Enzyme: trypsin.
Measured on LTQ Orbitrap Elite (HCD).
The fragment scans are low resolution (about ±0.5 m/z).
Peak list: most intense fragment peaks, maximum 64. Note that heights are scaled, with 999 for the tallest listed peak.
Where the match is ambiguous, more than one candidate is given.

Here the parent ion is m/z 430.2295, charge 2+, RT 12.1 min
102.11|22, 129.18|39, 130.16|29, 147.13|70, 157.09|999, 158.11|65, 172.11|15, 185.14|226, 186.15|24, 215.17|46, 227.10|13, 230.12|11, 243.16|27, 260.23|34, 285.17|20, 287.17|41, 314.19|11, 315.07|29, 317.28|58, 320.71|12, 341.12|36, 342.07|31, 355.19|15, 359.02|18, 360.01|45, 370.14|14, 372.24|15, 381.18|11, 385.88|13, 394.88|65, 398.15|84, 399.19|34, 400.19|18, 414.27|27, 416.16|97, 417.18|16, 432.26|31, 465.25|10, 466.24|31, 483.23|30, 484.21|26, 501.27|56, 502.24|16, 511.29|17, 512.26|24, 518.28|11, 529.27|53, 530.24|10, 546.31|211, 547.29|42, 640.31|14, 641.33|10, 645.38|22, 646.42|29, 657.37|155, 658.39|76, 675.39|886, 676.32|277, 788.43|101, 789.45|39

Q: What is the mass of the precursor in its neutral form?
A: Evaluating 2 × (m/z − 1.00728) gives 858.444 Da.

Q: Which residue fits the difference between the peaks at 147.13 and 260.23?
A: Observed difference: 113.10. Matching residue: leucine or isoleucine (L/I). Residue mass: 113.08.

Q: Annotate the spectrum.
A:
| m/z | ion |
|---|---|
| 147.13 | y1 +K |
| 260.23 | y2 +I |
| 317.28 | y3 +G |
| 546.31 | y5 +DN |
| 675.39 | y6 +E |
| 788.43 | y7 +L |
| 394.88 | y7^2 |
| 185.14 | b2 +AL |
| 129.18 | y1-H2O |
| 243.16 | y2-NH3 |
| 414.27 | y4-NH3 |
| 529.27 | y5-NH3 |
| 657.37 | y6-H2O |
| 157.09 | a2 |
| 530.24 | y5-NH3 iso1 |
| 547.29 | y5 iso1 |
| 676.32 | y6 iso1 |
| 789.45 | y7 iso1 |

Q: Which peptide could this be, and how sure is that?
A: ALEDNGIK 99%

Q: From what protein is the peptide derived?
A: Iron-containing alcohol dehydrogenase (Ccel_0894, B8I8N3, Ruminiclostridium cellulolyticum), residues 66 to 73.